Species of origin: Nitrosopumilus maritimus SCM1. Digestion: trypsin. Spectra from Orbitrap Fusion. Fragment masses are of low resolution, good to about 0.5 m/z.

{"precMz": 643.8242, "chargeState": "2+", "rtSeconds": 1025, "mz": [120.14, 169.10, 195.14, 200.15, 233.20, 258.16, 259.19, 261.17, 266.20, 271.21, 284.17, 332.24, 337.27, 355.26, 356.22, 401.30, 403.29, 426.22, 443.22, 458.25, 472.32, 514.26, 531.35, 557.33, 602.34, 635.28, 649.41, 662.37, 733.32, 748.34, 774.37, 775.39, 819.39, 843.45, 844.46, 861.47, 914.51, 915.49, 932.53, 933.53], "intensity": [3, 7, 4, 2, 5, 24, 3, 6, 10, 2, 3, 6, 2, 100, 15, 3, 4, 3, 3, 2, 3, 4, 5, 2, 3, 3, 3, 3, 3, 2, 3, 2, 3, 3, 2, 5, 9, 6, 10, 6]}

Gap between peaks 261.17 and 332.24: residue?
Gap 71.07: alanine (A), residue mass 71.04.

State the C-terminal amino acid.
It is alanine (A).

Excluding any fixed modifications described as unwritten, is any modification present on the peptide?
Nope.

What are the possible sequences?
FLAAQAGDSAPPAA, 99%

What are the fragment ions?
a2 (233.20), y3 (258.16), b2 (261.17), b3 (332.24), y4-H2O (337.27), y4 (355.26), y4 isotope (356.22), b4 (403.29), y5 (426.22), b5-NH3 (514.26), b5 (531.35), b6 (602.34), b8 (774.37), b9-H2O (843.45), b9 (861.47), b10-H2O (914.51), b10 (932.53), b10 isotope (933.53)

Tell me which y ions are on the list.
y3, y4 and y5.

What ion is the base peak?
m/z 355.26, ion y4, the last 4 residues (PPAA), charge 1+.

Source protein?
Ferritin Dps family protein (Nmar_0573, A9A256), residues 158 to 171.